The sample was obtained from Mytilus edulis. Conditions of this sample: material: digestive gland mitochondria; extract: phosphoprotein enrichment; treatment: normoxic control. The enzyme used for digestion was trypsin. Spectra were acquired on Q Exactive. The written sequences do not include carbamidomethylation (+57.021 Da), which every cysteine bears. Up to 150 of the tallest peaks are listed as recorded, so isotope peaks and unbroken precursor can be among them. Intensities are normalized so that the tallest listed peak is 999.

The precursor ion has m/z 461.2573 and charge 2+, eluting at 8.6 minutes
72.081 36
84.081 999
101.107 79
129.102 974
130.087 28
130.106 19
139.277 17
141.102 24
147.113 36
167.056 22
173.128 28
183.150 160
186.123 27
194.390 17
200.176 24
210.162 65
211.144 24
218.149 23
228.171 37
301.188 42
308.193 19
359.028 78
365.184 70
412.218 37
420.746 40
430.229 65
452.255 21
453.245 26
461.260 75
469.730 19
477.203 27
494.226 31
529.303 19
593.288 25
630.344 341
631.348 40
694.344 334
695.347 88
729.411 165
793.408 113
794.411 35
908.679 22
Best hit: KVTVEM[+15.9949]AK [0.99]
Mods: oxidation on M6; Molecular formula: C39H72N10O13S; Theoretical neutral mass: 920.5001 Da; Matched intensity: 86%; Bond coverage: 7 of 7; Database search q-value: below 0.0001; Source protein: Uncharacterized protein (MEDL_53270, A0A8S3UF80); Position in protein: 380-387; Observed mass: 920.500 Da; Residues the ladder does not order: none
Peak assignments: immonium K-NH3 (84.081), y1-H2O (129.102), y6-CH4SO (630.344), y6 (694.344), y7-CH4SO (729.411), y7 (793.408), y6 isotope (695.347), a1 (101.107), y3 (365.184), y4-CH4SO (430.229), b2-H2O (210.162), y3-CH4SO (301.188), y6-CH4SO isotope (631.348), b2 (228.171), y1 (147.113), immonium V (72.081), y7 isotope (794.411), y4 (494.226), y1-NH3 (130.087), y4-NH3 (477.203), y5 (593.288), b2-NH3 (211.144), a2 (200.176), y2 (218.149), precursor-H2O 2+ (452.255), y1-H2O isotope (130.106)